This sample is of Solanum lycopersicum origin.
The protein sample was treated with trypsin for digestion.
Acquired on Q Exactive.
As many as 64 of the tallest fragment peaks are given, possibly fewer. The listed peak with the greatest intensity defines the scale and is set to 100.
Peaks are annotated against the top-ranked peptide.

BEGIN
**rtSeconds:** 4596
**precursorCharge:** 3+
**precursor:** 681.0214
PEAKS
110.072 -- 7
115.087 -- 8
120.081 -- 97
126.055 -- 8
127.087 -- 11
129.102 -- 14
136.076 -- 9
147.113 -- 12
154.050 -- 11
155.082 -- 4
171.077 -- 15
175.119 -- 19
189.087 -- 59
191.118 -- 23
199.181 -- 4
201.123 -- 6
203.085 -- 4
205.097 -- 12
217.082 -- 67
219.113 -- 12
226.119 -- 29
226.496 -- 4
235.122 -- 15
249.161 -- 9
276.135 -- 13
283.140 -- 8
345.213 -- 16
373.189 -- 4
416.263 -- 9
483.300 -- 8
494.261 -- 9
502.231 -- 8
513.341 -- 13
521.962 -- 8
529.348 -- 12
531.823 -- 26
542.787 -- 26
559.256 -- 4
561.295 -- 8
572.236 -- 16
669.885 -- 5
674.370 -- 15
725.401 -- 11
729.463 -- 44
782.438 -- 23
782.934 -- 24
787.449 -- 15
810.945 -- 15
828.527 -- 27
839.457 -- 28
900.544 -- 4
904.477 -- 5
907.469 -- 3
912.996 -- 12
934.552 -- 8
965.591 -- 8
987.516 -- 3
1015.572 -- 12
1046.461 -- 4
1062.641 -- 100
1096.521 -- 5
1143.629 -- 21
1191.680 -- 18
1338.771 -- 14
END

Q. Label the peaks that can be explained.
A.
mz,ion
175.119,y1
416.263,y4
529.348,y5
729.463,y7
828.527,y8
965.591,y9
483.300,y9++
1062.641,y10
531.823,y10++
1191.680,y11
1338.771,y12
669.885,y12++
782.438,y14++
810.945,y15++
839.457,y16++
912.996,y17++
217.082,b2
725.401,y13-NH3++
904.477,y17-NH3++
189.087,a2
127.087,int(GP-CO)
155.082,int(GP)
201.123,int(VT)
205.097,int(FG)
226.119,int(PQ)
276.135,int(QF)
283.140,int(GPQ)
373.189,int(PQF)
502.231,int(PQFE)
110.072,immonium H
120.081,immonium F
782.934,y14++ isotope

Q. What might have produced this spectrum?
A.
* SEFGGPQFEPHVTVIGAIR [99%]

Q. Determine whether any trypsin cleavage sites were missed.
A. No missed cleavages.

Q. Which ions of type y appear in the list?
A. y1, y4, y5, y7, y8, y9, y10, y11, y12, y14, y15, y16 and y17.

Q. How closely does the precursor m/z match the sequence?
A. Using the theoretical m/z of 681.0216, one obtains an error of -0.2 ppm.

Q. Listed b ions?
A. b2.